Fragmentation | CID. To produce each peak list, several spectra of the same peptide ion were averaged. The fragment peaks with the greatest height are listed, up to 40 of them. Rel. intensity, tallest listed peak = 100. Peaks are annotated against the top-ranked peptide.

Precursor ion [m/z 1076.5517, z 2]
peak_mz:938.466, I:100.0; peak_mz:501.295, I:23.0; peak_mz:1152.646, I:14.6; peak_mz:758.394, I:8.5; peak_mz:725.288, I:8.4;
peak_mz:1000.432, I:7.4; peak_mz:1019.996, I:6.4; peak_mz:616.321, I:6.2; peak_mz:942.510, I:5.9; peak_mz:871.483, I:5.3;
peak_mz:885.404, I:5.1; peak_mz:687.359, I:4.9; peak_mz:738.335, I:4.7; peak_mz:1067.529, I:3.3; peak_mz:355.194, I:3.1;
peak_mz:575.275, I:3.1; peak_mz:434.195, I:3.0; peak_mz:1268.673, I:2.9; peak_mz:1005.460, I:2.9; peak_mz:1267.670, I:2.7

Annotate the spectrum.
int PEK at 355.194, y4 at 501.295, b6 at 575.275, y5 at 616.321, y6 at 687.359, b7 at 738.335, y7 at 758.394, y8 at 871.483, b8 at 885.404, y18 2+ at 938.466, y9 at 942.510, b9 at 1000.432, y19 2+ at 1019.996, precursor-H2O 2+ at 1067.529, y11 at 1152.646, y12 at 1267.670, y12 M+1 at 1268.673

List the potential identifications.
#1 LYPGGSYFDPLALAADPEKK, probability 99%

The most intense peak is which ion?
m/z 938.466 represents y18 2+, namely the last 18 residues (PGGSYFDPLALAADPEKK), charge 2+.

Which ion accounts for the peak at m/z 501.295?
Ion y4 is the peak at m/z 501.295: the last 4 residues (PEKK), charge 1+.